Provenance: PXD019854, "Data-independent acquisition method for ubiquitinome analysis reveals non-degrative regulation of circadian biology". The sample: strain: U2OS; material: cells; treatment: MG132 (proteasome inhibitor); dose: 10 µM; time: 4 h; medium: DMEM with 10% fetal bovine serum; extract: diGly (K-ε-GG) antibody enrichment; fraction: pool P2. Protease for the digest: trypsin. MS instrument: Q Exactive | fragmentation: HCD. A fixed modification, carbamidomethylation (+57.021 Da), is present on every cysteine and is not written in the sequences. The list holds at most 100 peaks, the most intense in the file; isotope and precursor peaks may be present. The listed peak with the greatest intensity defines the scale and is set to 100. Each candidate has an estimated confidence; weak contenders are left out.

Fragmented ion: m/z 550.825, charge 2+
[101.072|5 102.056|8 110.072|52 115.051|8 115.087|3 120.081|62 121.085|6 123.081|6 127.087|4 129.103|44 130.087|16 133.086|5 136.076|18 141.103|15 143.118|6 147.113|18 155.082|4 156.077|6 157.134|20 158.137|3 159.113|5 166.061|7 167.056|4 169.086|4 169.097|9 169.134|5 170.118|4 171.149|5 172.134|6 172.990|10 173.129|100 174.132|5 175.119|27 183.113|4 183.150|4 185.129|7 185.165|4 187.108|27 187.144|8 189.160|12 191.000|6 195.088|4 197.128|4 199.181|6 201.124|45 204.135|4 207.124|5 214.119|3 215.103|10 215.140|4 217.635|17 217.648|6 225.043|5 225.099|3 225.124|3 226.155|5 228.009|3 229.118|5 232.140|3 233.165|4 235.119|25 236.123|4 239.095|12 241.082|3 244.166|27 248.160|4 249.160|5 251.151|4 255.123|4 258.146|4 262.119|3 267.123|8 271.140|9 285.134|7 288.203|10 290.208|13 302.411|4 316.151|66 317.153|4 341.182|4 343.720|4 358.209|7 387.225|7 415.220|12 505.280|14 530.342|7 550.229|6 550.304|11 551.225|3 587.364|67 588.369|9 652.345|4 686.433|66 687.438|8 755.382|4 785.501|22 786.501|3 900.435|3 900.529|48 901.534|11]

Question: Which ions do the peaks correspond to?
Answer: 175.12 [y1 +R] | 288.20 [y2 +I] | 530.34 [y3 +K[GG]] | 587.36 [y4 +G] | 686.43 [y5 +V] | 343.72 [y5^2] | 785.50 [y6 +V] | 900.53 [y7 +D] | 201.12 [b2 +SL] | 316.15 [b3 +D] | 415.22 [b4 +V] | 183.11 [b2-H2O] | 173.13 [a2] | 387.23 [a4] | 174.13 [a2+i] | 317.15 [b3+i] | 588.37 [y4+i] | 687.44 [y5+i] | 786.50 [y6+i] | 901.53 [y7+i]

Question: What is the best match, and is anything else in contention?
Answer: SLDVVGK[GG]IR
Est. probability: 99%

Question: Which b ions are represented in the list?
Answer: b2, b3 and b4.

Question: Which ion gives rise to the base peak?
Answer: It is a2 at m/z 173.129: the first 2 residues (SL), charge 1+, minus CO.

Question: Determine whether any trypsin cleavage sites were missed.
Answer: No missed cleavages.